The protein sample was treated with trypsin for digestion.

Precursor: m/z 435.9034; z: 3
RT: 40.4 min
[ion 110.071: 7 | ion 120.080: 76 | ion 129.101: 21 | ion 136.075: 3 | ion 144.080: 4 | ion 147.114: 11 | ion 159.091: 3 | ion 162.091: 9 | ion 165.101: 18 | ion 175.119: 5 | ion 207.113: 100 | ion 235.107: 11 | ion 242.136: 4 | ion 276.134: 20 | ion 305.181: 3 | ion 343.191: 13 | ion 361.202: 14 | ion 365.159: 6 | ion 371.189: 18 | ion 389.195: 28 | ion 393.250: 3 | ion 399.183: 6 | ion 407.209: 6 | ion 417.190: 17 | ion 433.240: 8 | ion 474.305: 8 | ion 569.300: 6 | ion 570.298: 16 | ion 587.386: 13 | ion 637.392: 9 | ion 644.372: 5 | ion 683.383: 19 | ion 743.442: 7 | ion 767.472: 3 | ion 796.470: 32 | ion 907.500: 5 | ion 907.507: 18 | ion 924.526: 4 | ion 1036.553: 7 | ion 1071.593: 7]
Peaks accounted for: y1 +K 147.114 | y3 +GT 305.181 | y4 +Q 433.240 | y5 +H 570.298 | y6 +I 683.383 | y7 +L 796.470 | y8 +Q 924.526 | y9 +F 1071.593 | b2 +SF 235.107 | y1-H2O 129.101 | y8-NH3 907.500 | a2 207.113 | int FQ 276.134 | imm(H) 110.071 | imm(F) 120.080
Best candidate: SFFQLIHQGTK 0.50; alternatively SFFQLLHQGTK 0.50
The sequence fits with Ile and with Leu.